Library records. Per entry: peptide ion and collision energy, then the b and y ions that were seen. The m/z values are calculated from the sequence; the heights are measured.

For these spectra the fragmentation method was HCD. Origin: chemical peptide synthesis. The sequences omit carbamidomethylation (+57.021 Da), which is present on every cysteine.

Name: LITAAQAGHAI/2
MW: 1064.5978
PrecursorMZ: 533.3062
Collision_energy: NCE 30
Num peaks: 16
132.102 2 y1
203.139 2 y2
227.175 41 b2
328.223 10 b3
334.180 5 y7^2+
340.198 7 y3
397.219 12 y4
399.260 2 b4
420.222 4 y9^2+
467.759 5 b10^2+
468.257 19 y5
596.315 11 y6
667.352 32 y7
738.389 23 y8
839.437 100 y9
952.521 3 y10

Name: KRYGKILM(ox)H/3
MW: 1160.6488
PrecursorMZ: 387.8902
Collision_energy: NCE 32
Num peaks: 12
156.077 100 y1
265.144 2 y4^2+
285.203 3 b2
303.112 13 y2
317.195 8 b5^2+
373.737 9 b6^2+
416.196 15 y3
430.279 3 b7^2+
505.288 36 b4
529.280 5 y4
633.383 27 b5
746.467 3 b6

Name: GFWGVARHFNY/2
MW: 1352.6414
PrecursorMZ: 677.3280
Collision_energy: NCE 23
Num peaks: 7
529.770 40 b9^2+
575.283 100 y9^2+
586.791 80 b10^2+
807.390 40 y6
911.464 40 b8
963.480 60 y8
1058.532 20 b9

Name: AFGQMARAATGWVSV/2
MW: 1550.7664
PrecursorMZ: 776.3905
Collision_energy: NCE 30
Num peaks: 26
118.086 10 y1
205.118 88 y2
219.113 21 b2
276.134 5 b3
304.187 17 y3
404.193 8 b4
417.208 4 b8^2+
452.727 4 b9^2+
503.250 6 b10^2+
531.761 8 b11^2+
535.233 6 b5
624.801 30 b12^2+
638.827 4 y12^2+
674.335 19 b13^2+
717.851 7 b14^2+
762.372 15 b7
833.409 11 b8
904.446 39 b9
946.510 6 y9
1005.493 30 b10
1017.548 10 y10
1062.515 92 b11
1148.588 12 y11
1248.594 100 b12
1333.668 10 y13
1347.663 34 b13

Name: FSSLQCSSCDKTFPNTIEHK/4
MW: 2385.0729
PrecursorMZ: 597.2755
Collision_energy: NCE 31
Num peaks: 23
147.113 57 y1
207.111 95 y3^2+
235.108 48 b2
284.172 41 y2
314.177 5 y5^2+
322.140 8 b3
413.214 31 y3
419.725 54 y7^2+
493.259 5 y8^2+
526.298 30 y4
563.282 10 b5
607.830 8 y10^2+
627.346 29 y5
665.344 21 y11^2+
741.389 34 y6
745.359 41 y12^2+
788.875 38 y13^2+
832.391 50 y14^2+
838.442 100 y7
912.406 52 y15^2+
976.435 19 y16^2+
985.510 9 y8
1086.558 15 y9